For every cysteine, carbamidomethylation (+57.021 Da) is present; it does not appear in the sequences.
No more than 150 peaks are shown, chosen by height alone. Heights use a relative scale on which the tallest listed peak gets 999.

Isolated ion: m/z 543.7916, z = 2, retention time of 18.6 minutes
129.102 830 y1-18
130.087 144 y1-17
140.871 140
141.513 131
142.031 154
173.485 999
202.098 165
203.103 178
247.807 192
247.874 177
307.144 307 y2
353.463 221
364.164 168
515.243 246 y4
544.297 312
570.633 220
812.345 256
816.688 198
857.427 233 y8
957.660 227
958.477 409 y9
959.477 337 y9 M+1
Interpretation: KTATAVAHCK, 90%
Modifications: only the fixed ones
Monoisotopic mass: 1085.5652 Da
Bonds covered: 4 of 9
Measured neutral mass: 1085.569 Da
Stretches of unproven order: A3-V6, A7-H8, C9-K10

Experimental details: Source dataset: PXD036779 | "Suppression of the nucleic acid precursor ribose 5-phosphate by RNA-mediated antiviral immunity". The sample is from Homo sapiens. Sample details: strain: HEK293 (PKR suppressed); material: cells; time: 48 h after transfection; extract: GFP-Trap pull-down, tryptic digest. The proteins were cleaved with trypsin. Instrument | Orbitrap Fusion.